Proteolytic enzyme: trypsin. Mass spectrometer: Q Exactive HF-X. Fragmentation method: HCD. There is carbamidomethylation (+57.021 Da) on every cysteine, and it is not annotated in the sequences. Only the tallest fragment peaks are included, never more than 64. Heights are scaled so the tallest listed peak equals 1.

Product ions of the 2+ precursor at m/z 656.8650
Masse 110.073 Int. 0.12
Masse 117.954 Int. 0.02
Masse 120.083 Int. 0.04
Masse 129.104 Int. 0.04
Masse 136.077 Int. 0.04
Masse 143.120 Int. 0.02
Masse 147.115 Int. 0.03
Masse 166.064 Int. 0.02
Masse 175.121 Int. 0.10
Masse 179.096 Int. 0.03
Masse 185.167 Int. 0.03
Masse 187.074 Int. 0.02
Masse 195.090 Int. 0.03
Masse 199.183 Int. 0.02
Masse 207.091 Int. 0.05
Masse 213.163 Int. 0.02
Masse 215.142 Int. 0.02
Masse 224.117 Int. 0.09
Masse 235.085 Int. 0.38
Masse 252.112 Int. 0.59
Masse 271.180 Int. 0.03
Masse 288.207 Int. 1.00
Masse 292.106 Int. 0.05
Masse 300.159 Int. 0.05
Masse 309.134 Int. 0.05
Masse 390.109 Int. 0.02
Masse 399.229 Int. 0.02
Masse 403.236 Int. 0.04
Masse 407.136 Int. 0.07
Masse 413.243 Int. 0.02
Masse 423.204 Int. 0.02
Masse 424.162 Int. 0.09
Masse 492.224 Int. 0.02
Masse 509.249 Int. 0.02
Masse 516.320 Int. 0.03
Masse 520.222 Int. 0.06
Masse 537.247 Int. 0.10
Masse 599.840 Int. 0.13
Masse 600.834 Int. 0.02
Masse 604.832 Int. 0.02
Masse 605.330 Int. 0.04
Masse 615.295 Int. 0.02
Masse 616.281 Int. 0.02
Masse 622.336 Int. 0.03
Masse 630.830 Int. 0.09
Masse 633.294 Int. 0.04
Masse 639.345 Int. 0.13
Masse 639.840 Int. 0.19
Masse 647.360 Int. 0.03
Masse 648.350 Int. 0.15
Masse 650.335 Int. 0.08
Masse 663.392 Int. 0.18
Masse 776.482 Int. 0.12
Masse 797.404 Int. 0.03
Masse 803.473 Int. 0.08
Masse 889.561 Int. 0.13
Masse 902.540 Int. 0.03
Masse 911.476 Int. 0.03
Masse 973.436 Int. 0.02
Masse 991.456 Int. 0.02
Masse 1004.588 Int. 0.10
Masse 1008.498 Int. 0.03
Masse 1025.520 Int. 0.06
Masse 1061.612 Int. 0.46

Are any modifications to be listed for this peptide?
Negative.

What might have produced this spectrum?
1. NHGDLIFIDLR: secure

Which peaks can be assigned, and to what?
110.07: H immonium | 120.08: F immonium | 175.12: y1 | 195.09: internal HG | 224.12: a2 | 235.09: b2-NH3 | 252.11: b2 | 271.18: y2-NH3 | 288.21: y2 | 292.11: b3-NH3 | 309.13: b3 | 399.23: internal GDLI | 403.24: y3 | 407.14: b4-NH3 | 423.20: internal HGDL | 424.16: b4 | 509.25: a5 | 516.32: y4 | 520.22: b5-NH3 | 537.25: b5 | 599.84: y10 2+ | 622.34: a6 | 648.35: precursor-NH3 2+ | 650.34: b6 | 663.39: y5 | 776.48: y6 | 797.40: b7 | 889.56: y7 | 1004.59: y8 | 1008.50: b9-NH3 | 1025.52: b9 | 1061.61: y9

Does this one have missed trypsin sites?
Zero missed sites.

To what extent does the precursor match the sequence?
theoretical_mz=656.8540; error=+16.7 ppm.

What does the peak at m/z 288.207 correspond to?
The ion y2 gives the peak at m/z 288.207; it corresponds to the last 2 residues (LR), charge 1+.